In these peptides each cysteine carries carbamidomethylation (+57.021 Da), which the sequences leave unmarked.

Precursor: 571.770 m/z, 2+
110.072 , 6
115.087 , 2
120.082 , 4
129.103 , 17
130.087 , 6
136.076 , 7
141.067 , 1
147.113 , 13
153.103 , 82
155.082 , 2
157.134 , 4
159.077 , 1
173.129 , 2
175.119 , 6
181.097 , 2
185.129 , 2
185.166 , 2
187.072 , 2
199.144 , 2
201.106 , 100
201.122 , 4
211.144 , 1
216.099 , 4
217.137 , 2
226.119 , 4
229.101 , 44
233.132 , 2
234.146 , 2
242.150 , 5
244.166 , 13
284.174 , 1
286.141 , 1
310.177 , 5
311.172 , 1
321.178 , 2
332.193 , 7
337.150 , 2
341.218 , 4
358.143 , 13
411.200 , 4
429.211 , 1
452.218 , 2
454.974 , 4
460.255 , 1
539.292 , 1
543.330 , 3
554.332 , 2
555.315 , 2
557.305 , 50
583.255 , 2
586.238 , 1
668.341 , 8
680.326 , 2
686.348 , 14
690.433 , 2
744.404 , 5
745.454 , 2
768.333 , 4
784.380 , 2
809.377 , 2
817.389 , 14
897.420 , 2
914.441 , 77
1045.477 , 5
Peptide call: PMPMEPQGQK
ID confidence: confident
Intensity explained: 64%
Bond coverage: 8 of 9
Organism: Homo sapiens
Observed mass: 1141.525 Da
Residues whose order the peaks leave open: G8-Q9
Assignments: 129.10 y1-H2O, 130.09 y1-NH3, 147.11 y1, 201.11 a2, 226.12 internal-PQ, 229.10 b2, 332.19 y3, 358.14 internal-PME, 411.20 internal-PQGQ, 460.26 y4, 557.31 y5, 583.26 internal-PMEPQ, 586.24 b5, 668.34 y6-H2O, 686.35 y6, 817.39 y7, 897.42 y8-NH3, 914.44 y8, 1045.48 y9

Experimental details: Organism: Homo sapiens. Sample conditions: strain: HEK293T; material: cells; method: Q Exactive, data-dependent MS/MS. How were the ions fragmented? By HCD.